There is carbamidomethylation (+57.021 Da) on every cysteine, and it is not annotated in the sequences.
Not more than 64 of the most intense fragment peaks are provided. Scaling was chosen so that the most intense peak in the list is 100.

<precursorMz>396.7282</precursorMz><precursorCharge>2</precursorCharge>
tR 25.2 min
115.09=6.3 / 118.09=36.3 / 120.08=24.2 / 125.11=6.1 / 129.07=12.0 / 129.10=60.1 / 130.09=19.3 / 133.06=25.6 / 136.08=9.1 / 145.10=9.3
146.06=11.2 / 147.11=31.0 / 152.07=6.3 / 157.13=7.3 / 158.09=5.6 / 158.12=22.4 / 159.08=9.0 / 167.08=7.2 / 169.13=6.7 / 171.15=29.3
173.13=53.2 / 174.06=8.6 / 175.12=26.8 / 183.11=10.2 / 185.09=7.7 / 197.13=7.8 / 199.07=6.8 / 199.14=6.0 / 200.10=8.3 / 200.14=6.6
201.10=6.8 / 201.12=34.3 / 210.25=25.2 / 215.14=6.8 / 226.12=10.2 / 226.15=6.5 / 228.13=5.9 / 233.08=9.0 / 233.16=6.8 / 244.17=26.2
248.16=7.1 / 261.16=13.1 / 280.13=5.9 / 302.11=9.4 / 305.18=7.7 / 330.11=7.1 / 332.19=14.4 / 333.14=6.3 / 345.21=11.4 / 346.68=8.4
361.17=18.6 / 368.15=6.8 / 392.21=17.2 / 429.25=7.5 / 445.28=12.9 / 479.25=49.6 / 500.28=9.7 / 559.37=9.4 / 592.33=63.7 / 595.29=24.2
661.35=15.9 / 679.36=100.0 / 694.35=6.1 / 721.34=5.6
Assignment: LSLSSGTK
Estimated probability: 99%
PTMs: none
Monoisotopic mass: 791.4389 Da
Matched intensity: 45%
Backbone bonds with an ion: 7 of 7
Species: Homo sapiens
Neutral mass: 791.442 Da
Marked peaks: y(1)+ = 147.11 | y(2)+ = 248.16 | y(3)+ = 305.18 | y(4)+ = 392.21 | y(5)+ = 479.25 | y(6)+ = 592.33 | y(7)+ = 679.36 | b(2)+ = 201.12 | y(1)-H2O+ = 129.10 | y(1)-NH3+ = 130.09 | y(7)-H2O+ = 661.35 | b(2)-H2O+ = 183.11 | a(2)+ = 173.13 | SSGT internal = 333.14

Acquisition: The sample was taken from Homo sapiens. Proteolytic enzyme: trypsin. Setup: LTQ Orbitrap, HCD.